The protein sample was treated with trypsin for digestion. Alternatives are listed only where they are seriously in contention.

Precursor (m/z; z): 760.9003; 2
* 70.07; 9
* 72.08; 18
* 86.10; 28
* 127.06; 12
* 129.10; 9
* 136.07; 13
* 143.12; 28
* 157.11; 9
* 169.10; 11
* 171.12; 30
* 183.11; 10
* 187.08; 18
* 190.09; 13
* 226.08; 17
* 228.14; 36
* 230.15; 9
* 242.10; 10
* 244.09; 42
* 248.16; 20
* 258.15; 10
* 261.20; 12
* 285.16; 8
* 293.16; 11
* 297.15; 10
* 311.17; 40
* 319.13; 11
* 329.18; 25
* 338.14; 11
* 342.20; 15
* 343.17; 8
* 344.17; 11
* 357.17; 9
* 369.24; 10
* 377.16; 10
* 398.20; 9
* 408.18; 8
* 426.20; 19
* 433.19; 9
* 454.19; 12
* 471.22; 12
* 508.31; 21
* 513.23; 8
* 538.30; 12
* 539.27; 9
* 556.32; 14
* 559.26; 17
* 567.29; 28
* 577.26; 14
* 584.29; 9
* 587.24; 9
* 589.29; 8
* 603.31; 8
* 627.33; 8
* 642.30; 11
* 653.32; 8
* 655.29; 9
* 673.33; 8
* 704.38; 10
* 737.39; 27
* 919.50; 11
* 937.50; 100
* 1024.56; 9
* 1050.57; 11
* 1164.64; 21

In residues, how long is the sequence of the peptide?
Number of residues: 14.

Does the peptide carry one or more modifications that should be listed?
None to report.

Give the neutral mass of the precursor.
Using (m/z − 1.00728) × 2, the mass is 1519.786 Da.

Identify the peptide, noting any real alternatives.
ADGINISINDFITK
Assignment confidence: 0.99
Runners-up: none found

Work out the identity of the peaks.
  937.50 y8
  244.09 b3
  171.12 int(GI)
  86.10 immonium L/I
  567.29 b6-NH3
  143.12 int(GI-CO)
  737.39 y6
  329.18 a4
  508.31 y4
  1164.64 y10
  248.16 y2
  187.08 b2
  226.08 b3-H2O
  454.19 b5-NH3
  471.22 b5
  919.50 y8-H2O
  1050.57 y9
  129.10 y1-H2O
  584.29 b6
  357.17 b4
  230.15 y2-H2O
  285.16 int(GIN)
  653.32 b7-H2O

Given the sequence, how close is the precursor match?
Theoretical m/z 760.9014; mass error -1.4 ppm.